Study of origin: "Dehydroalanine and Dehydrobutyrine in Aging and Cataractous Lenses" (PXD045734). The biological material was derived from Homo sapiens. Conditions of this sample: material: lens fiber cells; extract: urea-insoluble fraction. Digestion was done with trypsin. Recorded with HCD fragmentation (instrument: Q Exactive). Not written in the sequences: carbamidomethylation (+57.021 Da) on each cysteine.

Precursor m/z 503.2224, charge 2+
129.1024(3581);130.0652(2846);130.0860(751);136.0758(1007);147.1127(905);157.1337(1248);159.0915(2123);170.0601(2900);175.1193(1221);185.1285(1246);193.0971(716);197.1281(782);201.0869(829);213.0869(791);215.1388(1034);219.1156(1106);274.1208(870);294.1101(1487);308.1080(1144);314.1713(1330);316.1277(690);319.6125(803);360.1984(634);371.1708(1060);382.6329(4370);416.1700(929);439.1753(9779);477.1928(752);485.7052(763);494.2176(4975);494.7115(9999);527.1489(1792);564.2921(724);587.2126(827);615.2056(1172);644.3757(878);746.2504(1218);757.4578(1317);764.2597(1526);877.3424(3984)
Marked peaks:
* 147.1127 = y1
* 615.2056 = b5
* 746.2504 = b6
* 129.1024 = y1-H2O
* 130.0860 = y1-NH3
* 193.0971 = a2
* 587.2126 = a5
* 494.2176 = precursor-H2O(2+)
* 494.7115 = precursor-NH3(2+)
* 136.0758 = Y immonium
ID: GYINEMLK, carrying a calcium ion in place of two protons (+37.947 Da) at an undetermined site - possible